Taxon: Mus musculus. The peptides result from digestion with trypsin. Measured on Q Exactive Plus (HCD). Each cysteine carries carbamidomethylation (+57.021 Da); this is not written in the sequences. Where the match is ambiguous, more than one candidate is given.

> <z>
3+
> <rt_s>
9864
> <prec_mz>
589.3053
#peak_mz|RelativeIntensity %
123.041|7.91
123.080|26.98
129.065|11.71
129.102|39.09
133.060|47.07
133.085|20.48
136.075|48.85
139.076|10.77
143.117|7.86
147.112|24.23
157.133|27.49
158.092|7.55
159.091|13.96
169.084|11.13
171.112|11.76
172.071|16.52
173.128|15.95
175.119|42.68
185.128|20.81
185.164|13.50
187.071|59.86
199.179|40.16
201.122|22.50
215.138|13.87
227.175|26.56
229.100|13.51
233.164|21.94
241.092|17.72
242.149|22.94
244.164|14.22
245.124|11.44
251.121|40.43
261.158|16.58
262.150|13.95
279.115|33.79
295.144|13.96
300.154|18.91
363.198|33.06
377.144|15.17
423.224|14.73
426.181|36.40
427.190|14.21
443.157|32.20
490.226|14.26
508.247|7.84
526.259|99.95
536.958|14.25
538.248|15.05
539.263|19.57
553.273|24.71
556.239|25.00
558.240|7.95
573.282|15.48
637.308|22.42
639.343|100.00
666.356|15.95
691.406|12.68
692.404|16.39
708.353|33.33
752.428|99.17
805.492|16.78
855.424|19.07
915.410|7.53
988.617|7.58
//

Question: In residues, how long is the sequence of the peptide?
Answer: Its length is 14 residues.

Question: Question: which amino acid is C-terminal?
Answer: Arginine (R)

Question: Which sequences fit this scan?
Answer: MFFLFNDVLLYTSR [confident]

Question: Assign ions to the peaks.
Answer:
mz,ion
175.119,y1 +R
262.150,y2 +S
363.198,y3 +T
526.259,y4 +Y
639.343,y5 +L
752.428,y6 +L
279.115,b2 +MF
426.181,b3 +F
539.263,b4 +L
915.410,b7 +FND
158.092,y1-17
245.124,y2-17
508.247,y4-18
251.121,a2
377.144,internal-FND
490.226,internal-LFND
136.075,imm Y